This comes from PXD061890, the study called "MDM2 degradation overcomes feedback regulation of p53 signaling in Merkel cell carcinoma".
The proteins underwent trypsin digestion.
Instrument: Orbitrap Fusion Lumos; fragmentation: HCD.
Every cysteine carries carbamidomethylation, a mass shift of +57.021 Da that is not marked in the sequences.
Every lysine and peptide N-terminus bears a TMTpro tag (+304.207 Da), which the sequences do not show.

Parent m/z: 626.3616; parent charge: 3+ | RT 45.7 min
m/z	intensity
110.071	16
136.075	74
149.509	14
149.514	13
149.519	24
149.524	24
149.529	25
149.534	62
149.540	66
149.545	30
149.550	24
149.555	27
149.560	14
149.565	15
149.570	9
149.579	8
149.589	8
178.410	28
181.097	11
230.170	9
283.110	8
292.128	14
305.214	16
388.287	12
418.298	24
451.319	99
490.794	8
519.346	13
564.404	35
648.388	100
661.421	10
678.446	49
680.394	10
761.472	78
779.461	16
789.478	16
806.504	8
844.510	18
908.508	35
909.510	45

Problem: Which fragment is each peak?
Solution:
136.08 → imm(Y)
292.13 → internal YQ
305.21 → intact tag
418.30 → b1
451.32 → y1
519.35 → b2
564.40 → y2
648.39 → b3
661.42 → y3-NH3
678.45 → y3
761.47 → b4
789.48 → y4-NH3
806.50 → y4
844.51 → b5-CH4SO
908.51 → b5

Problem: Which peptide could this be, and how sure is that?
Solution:
1) LTELM[Oxidation]YQNLK (confidence 0.99)

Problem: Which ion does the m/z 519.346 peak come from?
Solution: m/z 519.346 is assigned as b2, that is, the first 2 residues (LT), charge 1+.

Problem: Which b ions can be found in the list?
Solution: b1, b2, b3, b4 and b5.